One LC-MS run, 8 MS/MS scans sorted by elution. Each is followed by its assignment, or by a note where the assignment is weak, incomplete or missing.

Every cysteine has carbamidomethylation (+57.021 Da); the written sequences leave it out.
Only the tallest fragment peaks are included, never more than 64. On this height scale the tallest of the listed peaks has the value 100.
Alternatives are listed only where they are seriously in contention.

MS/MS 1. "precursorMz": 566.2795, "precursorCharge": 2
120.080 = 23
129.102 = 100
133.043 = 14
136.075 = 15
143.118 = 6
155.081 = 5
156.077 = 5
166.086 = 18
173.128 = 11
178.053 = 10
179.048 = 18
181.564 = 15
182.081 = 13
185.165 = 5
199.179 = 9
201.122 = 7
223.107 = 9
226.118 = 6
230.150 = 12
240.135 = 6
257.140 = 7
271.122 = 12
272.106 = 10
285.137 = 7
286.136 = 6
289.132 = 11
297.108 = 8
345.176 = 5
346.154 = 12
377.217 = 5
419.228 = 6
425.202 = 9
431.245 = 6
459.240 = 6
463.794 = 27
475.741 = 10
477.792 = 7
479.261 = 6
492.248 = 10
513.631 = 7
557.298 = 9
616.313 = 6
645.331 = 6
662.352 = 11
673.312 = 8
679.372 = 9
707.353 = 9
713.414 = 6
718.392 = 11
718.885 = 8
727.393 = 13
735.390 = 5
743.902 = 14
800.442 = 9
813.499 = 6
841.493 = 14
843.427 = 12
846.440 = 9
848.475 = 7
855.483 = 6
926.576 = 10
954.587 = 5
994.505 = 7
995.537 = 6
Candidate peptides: {"CKGIFTKDY": 0.99}
Mass error: +1.3 ppm
From protein: Ras-related protein Rab-23 (RAB23, Q9ULC3)
Observed mass: 1130.544 Da
Ion assignments:
120.080 = 23 immonium F
129.102 = 100 n/a
133.043 = 14 a1
136.075 = 15 immonium Y
143.118 = 6 n/a
155.081 = 5 n/a
156.077 = 5 n/a
166.086 = 18 n/a
173.128 = 11 n/a
178.053 = 10 n/a
179.048 = 18 n/a
181.564 = 15 n/a
182.081 = 13 y1
185.165 = 5 n/a
199.179 = 9 n/a
201.122 = 7 n/a
223.107 = 9 n/a
226.118 = 6 n/a
230.150 = 12 n/a
240.135 = 6 n/a
257.140 = 7 n/a
271.122 = 12 b2-H2O
272.106 = 10 b2-NH3
285.137 = 7 n/a
286.136 = 6 n/a
289.132 = 11 b2
297.108 = 8 y2
345.176 = 5 b6-H2O^2+
346.154 = 12 b3
377.217 = 5 int. FTK
419.228 = 6 int. GIFT
425.202 = 9 y3
431.245 = 6 a4
459.240 = 6 b4
463.794 = 27 n/a
475.741 = 10 b8^2+
477.792 = 7 n/a
479.261 = 6 n/a
492.248 = 10 int. FTKD
513.631 = 7 n/a
557.298 = 9 n/a
616.313 = 6 n/a
645.331 = 6 n/a
662.352 = 11 n/a
673.312 = 8 y5
679.372 = 9 n/a
707.353 = 9 b6
713.414 = 6 n/a
718.392 = 11 n/a
718.885 = 8 n/a
727.393 = 13 n/a
735.390 = 5 n/a
743.902 = 14 n/a
800.442 = 9 n/a
813.499 = 6 n/a
841.493 = 14 n/a
843.427 = 12 y7
846.440 = 9 n/a
848.475 = 7 n/a
855.483 = 6 n/a
926.576 = 10 n/a
954.587 = 5 n/a
994.505 = 7 n/a
995.537 = 6 n/a

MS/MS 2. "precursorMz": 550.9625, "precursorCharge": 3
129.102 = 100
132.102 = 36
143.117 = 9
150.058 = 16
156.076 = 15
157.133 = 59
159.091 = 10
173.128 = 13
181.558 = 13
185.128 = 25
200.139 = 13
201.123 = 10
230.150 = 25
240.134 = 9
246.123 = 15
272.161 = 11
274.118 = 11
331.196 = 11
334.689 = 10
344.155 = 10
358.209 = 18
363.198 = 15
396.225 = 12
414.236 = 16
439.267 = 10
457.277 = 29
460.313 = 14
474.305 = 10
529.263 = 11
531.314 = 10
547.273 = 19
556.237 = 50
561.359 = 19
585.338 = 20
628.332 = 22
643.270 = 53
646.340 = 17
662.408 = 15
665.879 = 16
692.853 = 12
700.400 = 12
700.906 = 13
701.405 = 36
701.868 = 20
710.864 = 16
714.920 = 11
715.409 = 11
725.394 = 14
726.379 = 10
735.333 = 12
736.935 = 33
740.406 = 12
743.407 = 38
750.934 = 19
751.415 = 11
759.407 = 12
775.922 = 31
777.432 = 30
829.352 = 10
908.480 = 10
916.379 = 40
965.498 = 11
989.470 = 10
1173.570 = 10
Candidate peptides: {"AKGTVQTGMDTTKTVL": 0.99}
Mass error: -0.1 ppm
From protein: Perilipin-4 (PLIN4, Q96Q06)
Observed mass: 1649.866 Da
Ion assignments:
129.102 = 100 n/a
132.102 = 36 y1
143.117 = 9 n/a
150.058 = 16 n/a
156.076 = 15 n/a
157.133 = 59 n/a
159.091 = 10 n/a
173.128 = 13 n/a
181.558 = 13 n/a
185.128 = 25 n/a
200.139 = 13 b2
201.123 = 10 n/a
230.150 = 25 n/a
240.134 = 9 b3-NH3
246.123 = 15 n/a
272.161 = 11 n/a
274.118 = 11 n/a
331.196 = 11 int. TTK
334.689 = 10 b7-H2O^2+
344.155 = 10 n/a
358.209 = 18 b4
363.198 = 15 b8-H2O^2+
396.225 = 12 n/a
414.236 = 16 n/a
439.267 = 10 b5-H2O
457.277 = 29 b5
460.313 = 14 y4
474.305 = 10 n/a
529.263 = 11 n/a
531.314 = 10 n/a
547.273 = 19 n/a
556.237 = 50 n/a
561.359 = 19 y5
585.338 = 20 b6
628.332 = 22 n/a
643.270 = 53 n/a
646.340 = 17 n/a
662.408 = 15 y6
665.879 = 16 n/a
692.853 = 12 n/a
700.400 = 12 n/a
700.906 = 13 n/a
701.405 = 36 n/a
701.868 = 20 n/a
710.864 = 16 b14^2+
714.920 = 11 n/a
715.409 = 11 a8
725.394 = 14 b8-H2O
726.379 = 10 y14^2+
735.333 = 12 n/a
736.935 = 33 n/a
740.406 = 12 n/a
743.407 = 38 b8
750.934 = 19 n/a
751.415 = 11 n/a
759.407 = 12 n/a
775.922 = 31 n/a
777.432 = 30 y7
829.352 = 10 n/a
908.480 = 10 y8
916.379 = 40 n/a
965.498 = 11 y9
989.470 = 10 b10
1173.570 = 10 b12-H2O

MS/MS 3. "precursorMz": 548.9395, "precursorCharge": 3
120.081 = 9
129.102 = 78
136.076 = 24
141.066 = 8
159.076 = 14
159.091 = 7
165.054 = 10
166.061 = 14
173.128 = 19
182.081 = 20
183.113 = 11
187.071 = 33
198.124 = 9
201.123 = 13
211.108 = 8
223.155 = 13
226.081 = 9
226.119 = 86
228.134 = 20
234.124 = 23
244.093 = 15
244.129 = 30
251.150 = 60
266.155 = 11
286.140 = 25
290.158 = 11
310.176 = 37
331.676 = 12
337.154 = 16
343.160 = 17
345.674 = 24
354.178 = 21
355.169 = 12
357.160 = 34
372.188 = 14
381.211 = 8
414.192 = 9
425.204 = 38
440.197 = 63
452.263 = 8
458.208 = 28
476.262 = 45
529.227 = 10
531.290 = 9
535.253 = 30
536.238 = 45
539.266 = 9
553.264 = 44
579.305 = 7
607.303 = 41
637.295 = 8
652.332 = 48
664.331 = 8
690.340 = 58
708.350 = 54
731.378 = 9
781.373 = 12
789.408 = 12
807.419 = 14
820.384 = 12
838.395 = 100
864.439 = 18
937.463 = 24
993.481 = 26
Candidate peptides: {"LHPQMTVGEVQDKY": 0.99}
Mass error: -0.7 ppm
From protein: Protein-tyrosine kinase 2-beta (PTK2B, Q14289)
Observed mass: 1643.797 Da
Ion assignments:
120.081 = 9 n/a
129.102 = 78 n/a
136.076 = 24 immonium Y
141.066 = 8 n/a
159.076 = 14 int. GE-CO
159.091 = 7 n/a
165.054 = 10 n/a
166.061 = 14 n/a
173.128 = 19 int. TV-CO
182.081 = 20 y1
183.113 = 11 int. TV-H2O
187.071 = 33 int. GE
198.124 = 9 int. PQ-CO
201.123 = 13 int. TV
211.108 = 8 n/a
223.155 = 13 a2
226.081 = 9 n/a
226.119 = 86 int. PQ
228.134 = 20 int. VQ
234.124 = 23 n/a
244.093 = 15 int. QD
244.129 = 30 int. DK
251.150 = 60 b2
266.155 = 11 n/a
286.140 = 25 int. VGE
290.158 = 11 n/a
310.176 = 37 y2
331.676 = 12 n/a
337.154 = 16 n/a
343.160 = 17 int. VQD
345.674 = 24 b6-H2O^2+
354.178 = 21 n/a
355.169 = 12 n/a
357.160 = 34 int. PQM
372.188 = 14 int. QDK
381.211 = 8 n/a
414.192 = 9 n/a
425.204 = 38 y3
440.197 = 63 n/a
452.263 = 8 n/a
458.208 = 28 int. PQMT
476.262 = 45 b4
529.227 = 10 n/a
531.290 = 9 n/a
535.253 = 30 y4-H2O
536.238 = 45 y4-NH3
539.266 = 9 n/a
553.264 = 44 y4
579.305 = 7 a5
607.303 = 41 b5
637.295 = 8 n/a
652.332 = 48 y5
664.331 = 8 n/a
690.340 = 58 b6-H2O
708.350 = 54 b6
731.378 = 9 n/a
781.373 = 12 y6
789.408 = 12 b7-H2O
807.419 = 14 b7
820.384 = 12 y7-H2O
838.395 = 100 y7
864.439 = 18 b8
937.463 = 24 y8
993.481 = 26 b9

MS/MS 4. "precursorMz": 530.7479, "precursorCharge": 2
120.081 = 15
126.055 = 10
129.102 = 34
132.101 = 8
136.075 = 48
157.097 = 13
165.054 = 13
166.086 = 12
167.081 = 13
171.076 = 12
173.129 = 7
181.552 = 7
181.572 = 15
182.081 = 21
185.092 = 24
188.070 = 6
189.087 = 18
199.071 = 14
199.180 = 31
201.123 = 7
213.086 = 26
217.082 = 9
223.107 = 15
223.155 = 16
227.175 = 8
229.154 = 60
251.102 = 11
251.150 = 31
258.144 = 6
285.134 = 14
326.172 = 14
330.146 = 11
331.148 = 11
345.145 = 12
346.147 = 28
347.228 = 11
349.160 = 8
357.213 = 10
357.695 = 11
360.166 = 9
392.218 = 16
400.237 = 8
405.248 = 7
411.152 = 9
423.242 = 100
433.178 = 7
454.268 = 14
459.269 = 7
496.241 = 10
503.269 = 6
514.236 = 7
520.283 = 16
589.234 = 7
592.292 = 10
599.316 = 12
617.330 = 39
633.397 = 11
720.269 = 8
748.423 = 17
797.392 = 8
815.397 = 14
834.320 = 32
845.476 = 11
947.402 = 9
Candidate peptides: {"ILNMNDHGF": 0.90}
Mass error: +0.5 ppm
From protein: 6-phosphogluconate dehydrogenase, decarboxylating (PGD, P52209)
Observed mass: 1059.481 Da
Ion assignments:
120.081 = 15 immonium F
126.055 = 10 n/a
129.102 = 34 n/a
132.101 = 8 n/a
136.075 = 48 n/a
157.097 = 13 n/a
165.054 = 13 n/a
166.086 = 12 y1
167.081 = 13 n/a
171.076 = 12 n/a
173.129 = 7 n/a
181.552 = 7 n/a
181.572 = 15 n/a
182.081 = 21 n/a
185.092 = 24 n/a
188.070 = 6 n/a
189.087 = 18 n/a
199.071 = 14 n/a
199.180 = 31 a2
201.123 = 7 n/a
213.086 = 26 n/a
217.082 = 9 n/a
223.107 = 15 y2
223.155 = 16 n/a
227.175 = 8 b2
229.154 = 60 n/a
251.102 = 11 n/a
251.150 = 31 n/a
258.144 = 6 n/a
285.134 = 14 n/a
326.172 = 14 n/a
330.146 = 11 n/a
331.148 = 11 n/a
345.145 = 12 n/a
346.147 = 28 n/a
347.228 = 11 n/a
349.160 = 8 n/a
357.213 = 10 n/a
357.695 = 11 n/a
360.166 = 9 y3
392.218 = 16 n/a
400.237 = 8 n/a
405.248 = 7 n/a
411.152 = 9 n/a
423.242 = 100 n/a
433.178 = 7 n/a
454.268 = 14 n/a
459.269 = 7 n/a
496.241 = 10 n/a
503.269 = 6 n/a
514.236 = 7 n/a
520.283 = 16 n/a
589.234 = 7 y5
592.292 = 10 n/a
599.316 = 12 n/a
617.330 = 39 n/a
633.397 = 11 n/a
720.269 = 8 y6
748.423 = 17 n/a
797.392 = 8 n/a
815.397 = 14 n/a
834.320 = 32 y7
845.476 = 11 n/a
947.402 = 9 y8

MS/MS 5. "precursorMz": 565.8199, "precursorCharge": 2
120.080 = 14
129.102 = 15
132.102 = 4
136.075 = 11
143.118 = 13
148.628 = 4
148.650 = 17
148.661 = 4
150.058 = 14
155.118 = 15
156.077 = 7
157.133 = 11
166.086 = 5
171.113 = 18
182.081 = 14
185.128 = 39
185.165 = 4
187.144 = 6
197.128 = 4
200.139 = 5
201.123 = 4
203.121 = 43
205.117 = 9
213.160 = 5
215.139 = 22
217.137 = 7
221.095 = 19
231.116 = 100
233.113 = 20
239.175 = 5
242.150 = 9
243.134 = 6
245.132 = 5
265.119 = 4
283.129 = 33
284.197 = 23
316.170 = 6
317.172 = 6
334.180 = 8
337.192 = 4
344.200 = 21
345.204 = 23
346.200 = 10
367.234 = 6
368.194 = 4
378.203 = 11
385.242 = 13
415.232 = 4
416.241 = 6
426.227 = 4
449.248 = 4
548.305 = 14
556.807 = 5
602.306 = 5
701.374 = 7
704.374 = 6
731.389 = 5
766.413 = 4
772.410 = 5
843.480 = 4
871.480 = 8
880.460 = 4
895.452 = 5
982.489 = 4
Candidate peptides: {"GLPVHGGPGVQL": 0.90}
Mass error: +0.8 ppm
From protein: Pseudouridylate synthase RPUSD4, mitochondrial (RPUSD4, Q96CM3)
Observed mass: 1129.625 Da
Ion assignments:
120.080 = 14 n/a
129.102 = 15 n/a
132.102 = 4 y1
136.075 = 11 n/a
143.118 = 13 a2
148.628 = 4 n/a
148.650 = 17 n/a
148.661 = 4 n/a
150.058 = 14 n/a
155.118 = 15 n/a
156.077 = 7 n/a
157.133 = 11 n/a
166.086 = 5 n/a
171.113 = 18 b2
182.081 = 14 n/a
185.128 = 39 n/a
185.165 = 4 n/a
187.144 = 6 n/a
197.128 = 4 n/a
200.139 = 5 n/a
201.123 = 4 n/a
203.121 = 43 n/a
205.117 = 9 n/a
213.160 = 5 n/a
215.139 = 22 n/a
217.137 = 7 n/a
221.095 = 19 n/a
231.116 = 100 n/a
233.113 = 20 n/a
239.175 = 5 n/a
242.150 = 9 y2-H2O
243.134 = 6 y2-NH3
245.132 = 5 n/a
265.119 = 4 n/a
283.129 = 33 n/a
284.197 = 23 n/a
316.170 = 6 n/a
317.172 = 6 n/a
334.180 = 8 n/a
337.192 = 4 n/a
344.200 = 21 n/a
345.204 = 23 n/a
346.200 = 10 n/a
367.234 = 6 b4
368.194 = 4 n/a
378.203 = 11 n/a
385.242 = 13 n/a
415.232 = 4 n/a
416.241 = 6 n/a
426.227 = 4 n/a
449.248 = 4 n/a
548.305 = 14 n/a
556.807 = 5 n/a
602.306 = 5 n/a
701.374 = 7 n/a
704.374 = 6 n/a
731.389 = 5 n/a
766.413 = 4 n/a
772.410 = 5 b9
843.480 = 4 a10
871.480 = 8 b10
880.460 = 4 n/a
895.452 = 5 n/a
982.489 = 4 n/a

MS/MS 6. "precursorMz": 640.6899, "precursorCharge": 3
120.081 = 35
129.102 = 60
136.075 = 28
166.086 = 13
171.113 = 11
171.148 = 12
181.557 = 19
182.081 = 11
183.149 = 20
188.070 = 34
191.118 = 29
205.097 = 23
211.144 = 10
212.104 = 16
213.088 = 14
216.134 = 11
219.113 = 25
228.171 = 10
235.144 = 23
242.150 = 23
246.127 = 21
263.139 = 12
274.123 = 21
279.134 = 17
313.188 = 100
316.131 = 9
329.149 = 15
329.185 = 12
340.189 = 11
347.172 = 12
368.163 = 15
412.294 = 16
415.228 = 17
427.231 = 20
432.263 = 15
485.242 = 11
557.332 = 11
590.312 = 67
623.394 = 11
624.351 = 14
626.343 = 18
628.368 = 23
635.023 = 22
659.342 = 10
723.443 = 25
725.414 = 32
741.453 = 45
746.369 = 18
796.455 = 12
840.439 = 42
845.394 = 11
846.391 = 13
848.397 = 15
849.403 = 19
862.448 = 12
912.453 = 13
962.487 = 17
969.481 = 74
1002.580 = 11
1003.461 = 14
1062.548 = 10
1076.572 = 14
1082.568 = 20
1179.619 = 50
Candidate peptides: {"ETVKVAIPIEDVNRSHL": 0.99}
Mass error: +0.1 ppm
From protein: Dedicator of cytokinesis protein 1 (DOCK1, Q14185)
Observed mass: 1919.048 Da
Ion assignments:
120.081 = 35 n/a
129.102 = 60 n/a
136.075 = 28 n/a
166.086 = 13 n/a
171.113 = 11 n/a
171.148 = 12 n/a
181.557 = 19 n/a
182.081 = 11 n/a
183.149 = 20 n/a
188.070 = 34 n/a
191.118 = 29 n/a
205.097 = 23 n/a
211.144 = 10 n/a
212.104 = 16 n/a
213.088 = 14 b2-H2O
216.134 = 11 n/a
219.113 = 25 n/a
228.171 = 10 n/a
235.144 = 23 n/a
242.150 = 23 n/a
246.127 = 21 n/a
263.139 = 12 n/a
274.123 = 21 n/a
279.134 = 17 n/a
313.188 = 100 n/a
316.131 = 9 n/a
329.149 = 15 int. DVN
329.185 = 12 n/a
340.189 = 11 int. PIE
347.172 = 12 n/a
368.163 = 15 n/a
412.294 = 16 int. KVAI
415.228 = 17 n/a
427.231 = 20 n/a
432.263 = 15 n/a
485.242 = 11 y8^2+
557.332 = 11 b5
590.312 = 67 y10^2+
623.394 = 11 n/a
624.351 = 14 n/a
626.343 = 18 y5
628.368 = 23 b6
635.023 = 22 p-NH3^3+
659.342 = 10 n/a
723.443 = 25 b7-H2O
725.414 = 32 y6
741.453 = 45 b7
746.369 = 18 n/a
796.455 = 12 n/a
840.439 = 42 y7
845.394 = 11 n/a
846.391 = 13 n/a
848.397 = 15 n/a
849.403 = 19 n/a
862.448 = 12 n/a
912.453 = 13 n/a
962.487 = 17 n/a
969.481 = 74 y8
1002.580 = 11 n/a
1003.461 = 14 n/a
1062.548 = 10 n/a
1076.572 = 14 n/a
1082.568 = 20 y9
1179.619 = 50 y10

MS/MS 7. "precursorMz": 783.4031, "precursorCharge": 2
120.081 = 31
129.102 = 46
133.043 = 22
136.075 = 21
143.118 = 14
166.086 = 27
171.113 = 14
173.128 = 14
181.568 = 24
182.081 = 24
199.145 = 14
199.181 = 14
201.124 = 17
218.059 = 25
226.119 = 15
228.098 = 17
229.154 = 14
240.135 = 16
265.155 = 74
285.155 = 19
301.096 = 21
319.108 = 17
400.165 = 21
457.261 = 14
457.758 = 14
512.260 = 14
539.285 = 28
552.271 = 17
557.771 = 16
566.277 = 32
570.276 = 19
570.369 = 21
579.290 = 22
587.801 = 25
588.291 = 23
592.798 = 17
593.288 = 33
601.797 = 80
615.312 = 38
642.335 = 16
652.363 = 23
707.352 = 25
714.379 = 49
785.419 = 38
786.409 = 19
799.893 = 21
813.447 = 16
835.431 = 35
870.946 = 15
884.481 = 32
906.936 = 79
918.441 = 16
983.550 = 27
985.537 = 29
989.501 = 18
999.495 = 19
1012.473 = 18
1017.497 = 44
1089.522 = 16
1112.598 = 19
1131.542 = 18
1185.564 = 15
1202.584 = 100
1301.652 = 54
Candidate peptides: {"GCTVGLKDSVNAVVF": 0.99}
Mass error: -0.2 ppm
From protein: Sodium/calcium exchanger 2 (SLC8A2, Q9UPR5)
Observed mass: 1564.792 Da
Ion assignments:
120.081 = 31 immonium F
129.102 = 46 n/a
133.043 = 22 immonium C(cam)
136.075 = 21 n/a
143.118 = 14 int. GL-CO
166.086 = 27 y1
171.113 = 14 int. GL
173.128 = 14 int. TV-CO
181.568 = 24 n/a
182.081 = 24 n/a
199.145 = 14 int. VV
199.181 = 14 n/a
201.124 = 17 int. TV
218.059 = 25 b2
226.119 = 15 n/a
228.098 = 17 n/a
229.154 = 14 n/a
240.135 = 16 n/a
265.155 = 74 y2
285.155 = 19 int. VNA
301.096 = 21 b3-H2O
319.108 = 17 b3
400.165 = 21 b4-H2O
457.261 = 14 n/a
457.758 = 14 n/a
512.260 = 14 n/a
539.285 = 28 n/a
552.271 = 17 n/a
557.771 = 16 b11-NH3^2+
566.277 = 32 b11^2+
570.276 = 19 b6-H2O
570.369 = 21 n/a
579.290 = 22 n/a
587.801 = 25 n/a
588.291 = 23 n/a
592.798 = 17 b12-H2O^2+
593.288 = 33 b12-NH3^2+
601.797 = 80 b12^2+
615.312 = 38 n/a
642.335 = 16 n/a
652.363 = 23 n/a
707.352 = 25 n/a
714.379 = 49 n/a
785.419 = 38 n/a
786.409 = 19 n/a
799.893 = 21 n/a
813.447 = 16 n/a
835.431 = 35 n/a
870.946 = 15 n/a
884.481 = 32 n/a
906.936 = 79 n/a
918.441 = 16 b9
983.550 = 27 n/a
985.537 = 29 n/a
989.501 = 18 n/a
999.495 = 19 b10-H2O
1012.473 = 18 n/a
1017.497 = 44 b10
1089.522 = 16 n/a
1112.598 = 19 n/a
1131.542 = 18 b11
1185.564 = 15 b12-NH3
1202.584 = 100 b12
1301.652 = 54 b13

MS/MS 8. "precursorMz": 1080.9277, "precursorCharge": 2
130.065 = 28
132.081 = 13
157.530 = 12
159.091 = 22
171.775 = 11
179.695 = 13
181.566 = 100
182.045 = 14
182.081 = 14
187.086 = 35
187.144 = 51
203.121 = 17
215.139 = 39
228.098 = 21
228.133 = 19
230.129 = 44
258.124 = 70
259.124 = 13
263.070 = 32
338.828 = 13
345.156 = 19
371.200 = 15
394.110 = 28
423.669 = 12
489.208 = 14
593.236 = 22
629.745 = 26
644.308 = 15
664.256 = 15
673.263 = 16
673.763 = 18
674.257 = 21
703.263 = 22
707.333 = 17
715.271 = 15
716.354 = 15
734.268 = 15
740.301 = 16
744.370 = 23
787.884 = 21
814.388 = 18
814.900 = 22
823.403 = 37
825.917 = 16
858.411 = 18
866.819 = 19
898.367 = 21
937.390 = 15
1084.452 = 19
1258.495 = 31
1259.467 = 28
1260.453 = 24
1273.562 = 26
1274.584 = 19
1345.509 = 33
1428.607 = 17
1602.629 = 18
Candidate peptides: {"AWSPDNEHFASGGMDM(+15.99)MVY": 0.45, "AWSPDNEHFASGGMDMM(+15.99)VY": 0.40}
From protein: WD repeat-containing protein 1 (WDR1, O75083)
Observed mass: 2159.841 Da
Ion assignments, assuming the first:
130.065 = 28 n/a
132.081 = 13 n/a
157.530 = 12 n/a
159.091 = 22 immonium W
171.775 = 11 n/a
179.695 = 13 n/a
181.566 = 100 n/a
182.045 = 14 n/a
182.081 = 14 y1
187.086 = 35 n/a
187.144 = 51 n/a
203.121 = 17 n/a
215.139 = 39 n/a
228.098 = 21 n/a
228.133 = 19 n/a
230.129 = 44 a2
258.124 = 70 b2
259.124 = 13 n/a
263.070 = 32 n/a
338.828 = 13 n/a
345.156 = 19 b3
371.200 = 15 n/a
394.110 = 28 n/a
423.669 = 12 n/a
489.208 = 14 n/a
593.236 = 22 n/a
629.745 = 26 n/a
644.308 = 15 n/a
664.256 = 15 n/a
673.263 = 16 n/a
673.763 = 18 n/a
674.257 = 21 y5
703.263 = 22 n/a
707.333 = 17 n/a
715.271 = 15 n/a
716.354 = 15 n/a
734.268 = 15 n/a
740.301 = 16 n/a
744.370 = 23 n/a
787.884 = 21 n/a
814.388 = 18 n/a
814.900 = 22 n/a
823.403 = 37 n/a
825.917 = 16 n/a
858.411 = 18 n/a
866.819 = 19 b16-NH3^2+
898.367 = 21 n/a
937.390 = 15 b8
1084.452 = 19 b9
1258.495 = 31 n/a
1259.467 = 28 n/a
1260.453 = 24 n/a
1273.562 = 26 n/a
1274.584 = 19 n/a
1345.509 = 33 n/a
1428.607 = 17 n/a
1602.629 = 18 b15

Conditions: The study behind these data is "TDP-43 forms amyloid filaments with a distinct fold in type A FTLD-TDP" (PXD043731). organism=Homo sapiens. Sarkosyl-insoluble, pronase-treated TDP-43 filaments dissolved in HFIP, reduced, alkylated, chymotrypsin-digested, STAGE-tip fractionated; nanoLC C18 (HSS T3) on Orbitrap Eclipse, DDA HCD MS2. The sample was digested using chymotrypsin. Acquisition details: instrument Orbitrap Eclipse, fragmentation HCD.